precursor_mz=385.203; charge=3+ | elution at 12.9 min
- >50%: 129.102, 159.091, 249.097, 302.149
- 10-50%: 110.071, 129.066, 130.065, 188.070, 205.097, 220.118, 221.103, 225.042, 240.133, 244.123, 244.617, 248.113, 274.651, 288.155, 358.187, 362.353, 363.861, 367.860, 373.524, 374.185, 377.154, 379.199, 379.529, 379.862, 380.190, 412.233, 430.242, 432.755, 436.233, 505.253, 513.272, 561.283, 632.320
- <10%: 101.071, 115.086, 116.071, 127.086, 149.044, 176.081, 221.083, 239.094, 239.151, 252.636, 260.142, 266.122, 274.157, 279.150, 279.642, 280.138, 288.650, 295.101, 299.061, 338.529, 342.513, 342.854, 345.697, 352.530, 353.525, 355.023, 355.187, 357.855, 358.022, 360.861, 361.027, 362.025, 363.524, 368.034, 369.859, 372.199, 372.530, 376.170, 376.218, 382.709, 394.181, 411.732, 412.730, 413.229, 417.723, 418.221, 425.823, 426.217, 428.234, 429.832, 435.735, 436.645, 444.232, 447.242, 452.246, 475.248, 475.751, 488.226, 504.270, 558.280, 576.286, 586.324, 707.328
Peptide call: QHQKAMKPW
Probability correct: 99%
Mods: none
Calculated mass: 1152.5862 Da
Cleavages seen: 8 of 8
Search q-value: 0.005
Protein: Alpha-S2-casein (CSN1S2, P02663)
Location: 200-208
Taxon: Bos taurus
Observed mass: 1152.587 Da
Marked peaks:
m/z 205.097: y(1) +W
m/z 302.149: y(2) +P
m/z 430.242: y(3) +K
m/z 561.283: y(4) +M
m/z 632.320: y(5) +A
m/z 513.272: y(8)++ +HQK
m/z 342.513: y(8)+++
m/z 266.122: b(2) +QH
m/z 394.181: b(3) +Q
m/z 475.248: b(8)++
m/z 412.233: y(3)-H2O
m/z 372.199: y(6)-NH3++
m/z 248.113: b(2)-H2O
m/z 249.097: b(2)-NH3
m/z 376.170: b(3)-H2O
m/z 377.154: b(3)-NH3
m/z 504.270: b(4)-H2O
m/z 505.253: b(4)-NH3
m/z 252.636: b(4)-H2O++
m/z 576.286: b(5)-NH3
m/z 288.155: b(5)-H2O++
m/z 288.650: b(5)-NH3++
m/z 707.328: b(6)-NH3
m/z 417.723: b(7)-H2O++
m/z 101.071: a(1)
m/z 379.199: parent-H2O+++
m/z 379.529: parent-NH3+++
m/z 260.142: MK internal
m/z 428.234: AMKP internal
m/z 110.071: immonium H
m/z 159.091: immonium W
m/z 379.862: parent-NH3+++ 13C

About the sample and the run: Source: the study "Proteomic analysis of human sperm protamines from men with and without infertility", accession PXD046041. Material from Homo sapiens was analysed. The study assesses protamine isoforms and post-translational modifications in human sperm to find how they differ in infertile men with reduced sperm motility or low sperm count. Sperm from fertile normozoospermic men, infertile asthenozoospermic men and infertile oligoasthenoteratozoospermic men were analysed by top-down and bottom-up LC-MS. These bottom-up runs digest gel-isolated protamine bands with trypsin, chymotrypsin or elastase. The proteins underwent chymotrypsin digestion. The measurements were made on Orbitrap Fusion Lumos.